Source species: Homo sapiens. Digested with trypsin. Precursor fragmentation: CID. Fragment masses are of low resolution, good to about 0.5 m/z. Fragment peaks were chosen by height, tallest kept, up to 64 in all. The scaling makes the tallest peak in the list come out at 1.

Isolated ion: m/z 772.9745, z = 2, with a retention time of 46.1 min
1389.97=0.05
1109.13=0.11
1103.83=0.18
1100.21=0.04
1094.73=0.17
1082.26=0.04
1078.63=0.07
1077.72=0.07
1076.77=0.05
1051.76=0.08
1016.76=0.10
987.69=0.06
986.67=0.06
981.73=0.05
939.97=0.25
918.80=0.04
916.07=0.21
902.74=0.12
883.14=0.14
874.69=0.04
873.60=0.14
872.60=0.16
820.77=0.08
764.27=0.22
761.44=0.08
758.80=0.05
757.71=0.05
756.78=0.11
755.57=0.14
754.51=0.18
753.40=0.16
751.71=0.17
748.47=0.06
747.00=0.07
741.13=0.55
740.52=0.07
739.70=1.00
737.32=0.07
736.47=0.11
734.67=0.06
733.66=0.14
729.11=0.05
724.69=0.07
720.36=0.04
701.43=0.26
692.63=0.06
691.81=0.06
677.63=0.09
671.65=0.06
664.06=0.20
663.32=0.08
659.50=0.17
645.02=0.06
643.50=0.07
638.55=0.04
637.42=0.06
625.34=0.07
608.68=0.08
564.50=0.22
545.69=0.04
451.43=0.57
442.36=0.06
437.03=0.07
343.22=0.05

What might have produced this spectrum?
#1 VQTLSNQPLLK(tmtpro) (prob. 99%)

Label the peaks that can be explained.
451.43 y_1
564.50 y_2
677.63 y_3
902.74 y_5
1016.76 y_6
1103.83 y_7
442.36 b_4
643.50 b_6
981.73 b_9
1094.73 b_10
625.34 b_6-H2O
753.40 b_7-H2O
754.51 b_7-NH3
1076.77 b_10-H2O
1077.72 b_10-NH3
659.50 y_9++ or y_3-H2O
764.27 prec-H2O++

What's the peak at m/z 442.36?
The identity of the m/z 442.36 peak is b_4: the first 4 residues (VQTL), charge 1+.

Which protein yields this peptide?
Cell cycle and apoptosis regulator protein 2 (CCAR2, Q8N163), residues 113 to 123.

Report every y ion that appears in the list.
y1, y2, y3, y5, y6 and y7.

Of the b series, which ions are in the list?
b4, b6, b9 and b10.